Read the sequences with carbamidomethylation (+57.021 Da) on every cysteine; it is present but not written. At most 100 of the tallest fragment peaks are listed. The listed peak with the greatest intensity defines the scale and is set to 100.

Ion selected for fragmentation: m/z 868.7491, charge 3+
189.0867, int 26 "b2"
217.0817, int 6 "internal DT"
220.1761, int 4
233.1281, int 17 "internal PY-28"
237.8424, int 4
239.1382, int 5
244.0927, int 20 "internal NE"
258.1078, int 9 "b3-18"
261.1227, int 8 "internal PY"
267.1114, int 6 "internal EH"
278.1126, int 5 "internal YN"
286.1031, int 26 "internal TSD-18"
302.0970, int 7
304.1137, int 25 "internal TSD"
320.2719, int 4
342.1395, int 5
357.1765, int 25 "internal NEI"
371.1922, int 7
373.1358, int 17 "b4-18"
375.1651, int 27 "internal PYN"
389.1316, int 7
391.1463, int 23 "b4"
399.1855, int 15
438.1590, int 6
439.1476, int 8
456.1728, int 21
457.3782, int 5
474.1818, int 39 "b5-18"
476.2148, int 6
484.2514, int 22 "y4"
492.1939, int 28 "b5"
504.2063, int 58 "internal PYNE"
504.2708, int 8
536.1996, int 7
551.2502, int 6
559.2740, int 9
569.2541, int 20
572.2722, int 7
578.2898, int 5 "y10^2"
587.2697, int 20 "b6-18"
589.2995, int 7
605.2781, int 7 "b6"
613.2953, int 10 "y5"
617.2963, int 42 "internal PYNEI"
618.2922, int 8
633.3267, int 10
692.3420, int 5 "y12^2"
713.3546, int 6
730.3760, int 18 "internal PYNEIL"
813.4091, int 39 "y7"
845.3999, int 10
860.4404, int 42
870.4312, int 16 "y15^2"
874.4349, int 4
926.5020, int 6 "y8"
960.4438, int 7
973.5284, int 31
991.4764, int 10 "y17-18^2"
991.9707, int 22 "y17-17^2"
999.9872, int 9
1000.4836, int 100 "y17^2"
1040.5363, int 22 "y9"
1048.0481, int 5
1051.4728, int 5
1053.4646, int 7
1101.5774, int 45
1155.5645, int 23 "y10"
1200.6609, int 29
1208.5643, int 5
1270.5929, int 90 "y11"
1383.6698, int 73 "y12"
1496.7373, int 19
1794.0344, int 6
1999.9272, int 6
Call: STSDTIPYNEILN[+0.9840]DNISLEHEAK (99%)
Elemental formula: C111H174N28O44
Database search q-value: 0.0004
Protein: Iron-sulfur cluster assembly protein SufB (sufB, O32162)
Position in protein: 384-406
Species: Bacillus subtilis
Observed mass: 2603.225 Da

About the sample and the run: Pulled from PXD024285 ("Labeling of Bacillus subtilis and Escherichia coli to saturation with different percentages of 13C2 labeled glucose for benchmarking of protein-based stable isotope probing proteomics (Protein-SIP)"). Species in the dataset: Escherichia coli and Bacillus subtilis subsp. subtilis 6051-HGW. Experimental condition: strain: ATCC 6051; material: cells; medium: Bacillus minimal medium with glucose; treatment: glucose-2-13C labeling; dose: 0% 13C2 glucose (natural abundance). The peptides come from proteins digested with trypsin. Instrument used: Q Exactive Plus. Fragmentation used: HCD.